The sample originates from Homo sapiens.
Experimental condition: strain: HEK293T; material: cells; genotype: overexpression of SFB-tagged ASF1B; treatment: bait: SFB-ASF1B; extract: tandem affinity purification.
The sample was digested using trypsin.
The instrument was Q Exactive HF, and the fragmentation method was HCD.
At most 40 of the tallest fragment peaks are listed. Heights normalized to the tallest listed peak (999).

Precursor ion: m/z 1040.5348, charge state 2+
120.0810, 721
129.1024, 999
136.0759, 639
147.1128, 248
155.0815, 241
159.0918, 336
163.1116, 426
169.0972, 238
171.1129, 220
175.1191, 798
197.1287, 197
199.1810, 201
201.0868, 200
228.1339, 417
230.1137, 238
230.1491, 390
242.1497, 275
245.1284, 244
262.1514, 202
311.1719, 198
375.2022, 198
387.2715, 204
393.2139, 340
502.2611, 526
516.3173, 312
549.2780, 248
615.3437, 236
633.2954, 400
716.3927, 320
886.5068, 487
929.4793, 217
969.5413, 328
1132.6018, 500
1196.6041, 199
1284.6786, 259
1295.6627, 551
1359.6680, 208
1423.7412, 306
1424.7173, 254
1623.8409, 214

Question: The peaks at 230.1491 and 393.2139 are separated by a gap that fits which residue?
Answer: Gap 163.0648: tyrosine (Y), residue mass 163.0633.

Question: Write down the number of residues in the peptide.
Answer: Peptide length = 17 residues.

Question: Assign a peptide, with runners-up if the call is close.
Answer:
1. TKYSLQYYM(ox)GLAEELVR [99%]

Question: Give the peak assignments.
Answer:
136.0759	imm(Y)
175.1191	y1
230.1491	b2
242.1497	int. GLA
375.2022	b3-H2O
387.2715	y3
393.2139	b3
516.3173	y4
716.3927	y6
886.5068	y8
969.5413	y9-CH4SO
1132.6018	y10-CH4SO
1196.6041	y10
1295.6627	y11-CH4SO
1359.6680	y11
1623.8409	y14-CH4SO

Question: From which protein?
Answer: Pyruvate carboxylase, mitochondrial (PC, P11498), residues 716 to 732.